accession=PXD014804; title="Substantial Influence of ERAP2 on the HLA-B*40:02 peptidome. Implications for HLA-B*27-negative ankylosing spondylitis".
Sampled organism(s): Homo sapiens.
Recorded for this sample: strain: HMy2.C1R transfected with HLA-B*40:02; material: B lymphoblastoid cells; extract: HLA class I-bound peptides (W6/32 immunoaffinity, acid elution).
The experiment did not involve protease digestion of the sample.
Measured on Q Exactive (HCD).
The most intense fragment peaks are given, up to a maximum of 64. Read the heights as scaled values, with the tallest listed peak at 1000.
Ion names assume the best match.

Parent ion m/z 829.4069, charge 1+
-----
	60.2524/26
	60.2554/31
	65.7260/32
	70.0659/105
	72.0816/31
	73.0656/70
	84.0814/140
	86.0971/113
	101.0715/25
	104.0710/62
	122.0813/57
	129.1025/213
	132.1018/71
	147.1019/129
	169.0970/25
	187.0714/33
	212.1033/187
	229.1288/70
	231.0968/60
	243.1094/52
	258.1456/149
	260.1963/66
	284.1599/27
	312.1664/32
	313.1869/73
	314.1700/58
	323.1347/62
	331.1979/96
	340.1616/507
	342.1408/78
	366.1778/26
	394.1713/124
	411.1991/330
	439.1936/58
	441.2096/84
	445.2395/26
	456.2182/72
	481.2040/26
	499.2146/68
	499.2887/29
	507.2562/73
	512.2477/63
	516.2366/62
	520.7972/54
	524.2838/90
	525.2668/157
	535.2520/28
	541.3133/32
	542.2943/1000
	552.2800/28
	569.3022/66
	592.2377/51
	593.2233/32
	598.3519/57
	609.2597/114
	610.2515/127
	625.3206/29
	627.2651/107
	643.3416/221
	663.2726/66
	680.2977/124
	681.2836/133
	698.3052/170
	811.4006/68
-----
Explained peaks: 542.2943 = y5, 340.1616 = internal PNQ, 411.1991 = internal PNQA, 643.3416 = y6, 212.1033 = internal PN, 698.3052 = b7, 525.2668 = y5-NH3, 681.2836 = b7-NH3, 610.2515 = b6-NH3, 680.2977 = b7-H2O, 609.2597 = b6-H2O, 86.0971 = Imm-L/I, 70.0659 = Imm-P, 331.1979 = y3, 441.2096 = internal TPNQ, 313.1869 = y3-H2O, 132.1018 = y1, 499.2146 = b5, 811.4006 = p-H2O, 231.0968 = internal ET, 243.1094 = internal NQ, 187.0714 = b2, 481.2040 = b5-H2O, 445.2395 = y4, 101.0715 = Imm-Q
Possible sequences: {"GETPNQAL": "secure, 99%"}
Molecular formula: C34H56N10O14; Explained intensity: 61%; Cleavages seen: 5 of 7; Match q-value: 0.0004; From protein: DNA excision repair protein ERCC-1 (ERCC1, P07992); Protein positions: 85-92; Organism: Homo sapiens; Precursor neutral mass: 828.400 Da